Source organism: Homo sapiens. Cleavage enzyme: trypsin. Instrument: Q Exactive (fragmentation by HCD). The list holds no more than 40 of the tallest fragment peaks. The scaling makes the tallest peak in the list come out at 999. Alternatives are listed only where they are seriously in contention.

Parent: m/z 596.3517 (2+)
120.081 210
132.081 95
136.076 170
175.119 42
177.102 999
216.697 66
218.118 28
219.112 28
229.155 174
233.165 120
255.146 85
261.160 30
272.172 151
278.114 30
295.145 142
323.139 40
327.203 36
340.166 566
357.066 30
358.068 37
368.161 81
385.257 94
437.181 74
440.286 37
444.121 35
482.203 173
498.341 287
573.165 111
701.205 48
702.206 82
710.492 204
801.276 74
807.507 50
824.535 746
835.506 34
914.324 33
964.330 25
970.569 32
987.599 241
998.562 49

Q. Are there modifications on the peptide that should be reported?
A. Affirmative: carbamidomethylation on the N-terminus.

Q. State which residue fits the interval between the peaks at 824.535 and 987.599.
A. Peak-to-peak difference 163.064; matches tyrosine (Y), residue mass 163.063.

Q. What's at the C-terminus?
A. That is arginine (R).

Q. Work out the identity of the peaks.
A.
120.081 → imm(F)
136.076 → imm(Y)
175.119 → y1
177.102 → a1
255.146 → y2-17
272.172 → y2
278.114 → internal-YN
327.203 → internal-NLV
340.166 → a2
368.161 → b2
385.257 → y3
440.286 → internal-NLVL
482.203 → b3
498.341 → y4
710.492 → y6
807.507 → y7-17
824.535 → y7
970.569 → y8-17
987.599 → y8

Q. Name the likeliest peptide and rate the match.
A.
  (cam)-FYNLVLLPR - 85%

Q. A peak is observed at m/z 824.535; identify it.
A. Ion: y7. m/z: 824.535. Corresponds to the last 7 residues (NLVLLPR), charge 1+.

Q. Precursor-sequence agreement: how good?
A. m/z (calc) = 596.3479; error = +6.4 ppm.